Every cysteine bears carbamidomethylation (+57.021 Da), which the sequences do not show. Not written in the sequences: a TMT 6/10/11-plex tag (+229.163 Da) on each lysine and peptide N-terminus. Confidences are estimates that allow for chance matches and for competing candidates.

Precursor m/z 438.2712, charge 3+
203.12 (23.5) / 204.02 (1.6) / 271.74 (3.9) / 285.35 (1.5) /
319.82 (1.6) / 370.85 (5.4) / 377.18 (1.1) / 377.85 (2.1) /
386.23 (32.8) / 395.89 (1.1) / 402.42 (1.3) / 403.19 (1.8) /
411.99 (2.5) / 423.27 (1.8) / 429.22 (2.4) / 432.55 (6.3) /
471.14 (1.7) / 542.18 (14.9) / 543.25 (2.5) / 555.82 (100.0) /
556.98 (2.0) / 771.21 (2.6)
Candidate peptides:
1. QLAPNKPS	0.90
Formula: C53[13C]8H103N13[15N]2O16
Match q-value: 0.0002
Protein's organism: Mus musculus
Measured neutral mass: 1311.792 Da
Order taken from the database: Q1-A3, P4-K6, P7-S8
Peak annotations:
203.12 (23.5) y(2) / 204.02 (1.6) ? / 271.74 (3.9) ? / 285.35 (1.5) ? /
319.82 (1.6) ? / 370.85 (5.4) ? / 377.18 (1.1) ? / 377.85 (2.1) ? /
386.23 (32.8) y(5)^2 / 395.89 (1.1) ? / 402.42 (1.3) ? / 403.19 (1.8) ? /
411.99 (2.5) ? / 423.27 (1.8) ? / 429.22 (2.4) ? / 432.55 (6.3) ? /
471.14 (1.7) ? / 542.18 (14.9) b(3) / 543.25 (2.5) ? / 555.82 (100.0) b(6)^2 /
556.98 (2.0) ? / 771.21 (2.6) y(5)

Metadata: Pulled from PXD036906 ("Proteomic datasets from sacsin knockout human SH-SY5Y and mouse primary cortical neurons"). Species: Mus musculus. Proteolysis: trypsin. The method of fragmentation was CID. Fragment masses are of low resolution, good to about 0.5 m/z.